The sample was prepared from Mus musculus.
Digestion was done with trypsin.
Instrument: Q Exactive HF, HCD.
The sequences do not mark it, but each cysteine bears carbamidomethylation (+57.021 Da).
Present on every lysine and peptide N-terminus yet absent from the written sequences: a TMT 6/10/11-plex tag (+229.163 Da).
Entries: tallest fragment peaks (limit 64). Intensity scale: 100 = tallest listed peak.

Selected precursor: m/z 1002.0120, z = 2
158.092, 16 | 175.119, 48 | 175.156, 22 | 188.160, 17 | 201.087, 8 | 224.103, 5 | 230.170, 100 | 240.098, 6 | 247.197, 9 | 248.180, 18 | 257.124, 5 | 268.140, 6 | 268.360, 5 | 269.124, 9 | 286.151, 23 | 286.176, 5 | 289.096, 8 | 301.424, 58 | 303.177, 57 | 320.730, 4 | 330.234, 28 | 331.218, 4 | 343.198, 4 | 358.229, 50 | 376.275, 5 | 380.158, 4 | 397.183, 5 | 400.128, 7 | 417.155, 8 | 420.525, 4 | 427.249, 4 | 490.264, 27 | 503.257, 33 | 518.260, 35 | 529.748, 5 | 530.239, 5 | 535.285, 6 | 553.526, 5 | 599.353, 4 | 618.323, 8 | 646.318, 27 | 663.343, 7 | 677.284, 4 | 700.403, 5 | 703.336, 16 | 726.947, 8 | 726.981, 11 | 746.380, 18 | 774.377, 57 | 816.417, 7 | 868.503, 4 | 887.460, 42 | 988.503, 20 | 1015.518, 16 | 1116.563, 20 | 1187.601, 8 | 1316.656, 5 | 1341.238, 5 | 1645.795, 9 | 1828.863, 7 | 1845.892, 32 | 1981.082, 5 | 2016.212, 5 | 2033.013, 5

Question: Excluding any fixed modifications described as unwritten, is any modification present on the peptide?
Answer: None to report.

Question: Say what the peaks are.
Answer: 158.09 -> y1-NH3+, 175.12 -> y1+, 201.09 -> AE internal, 230.17 -> tag ion, 257.12 -> QQ internal, 286.15 -> y2-NH3+, 286.18 -> TAI internal, 289.10 -> CQ internal, 303.18 -> y2+, 330.23 -> a1+, 343.20 -> LQT internal, 358.23 -> b1+, 417.16 -> CQQ internal, 490.26 -> a2+, 503.26 -> y4+, 518.26 -> b2+, 530.24 -> CQQL internal, 618.32 -> a3+, 646.32 -> b3+, 703.34 -> y6+, 746.38 -> a4+, 774.38 -> b4+, 816.42 -> y7+, 887.46 -> b5+, 988.50 -> y9+, 1015.52 -> b6+, 1116.56 -> b7+, 1187.60 -> b8+, 1645.80 -> y14+

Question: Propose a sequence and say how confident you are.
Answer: QCQQLQTAIAEAEQR 99%

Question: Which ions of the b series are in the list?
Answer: b1, b2, b3, b4, b5, b6, b7 and b8.

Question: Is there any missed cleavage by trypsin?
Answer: No missed cleavages.

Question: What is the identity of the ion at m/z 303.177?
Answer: The ion at m/z 303.177 is y2+, corresponding to the last 2 residues (QR), charge 1+.

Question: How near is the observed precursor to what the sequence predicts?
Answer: The computed m/z is 1002.0125; the error is therefore -0.5 ppm.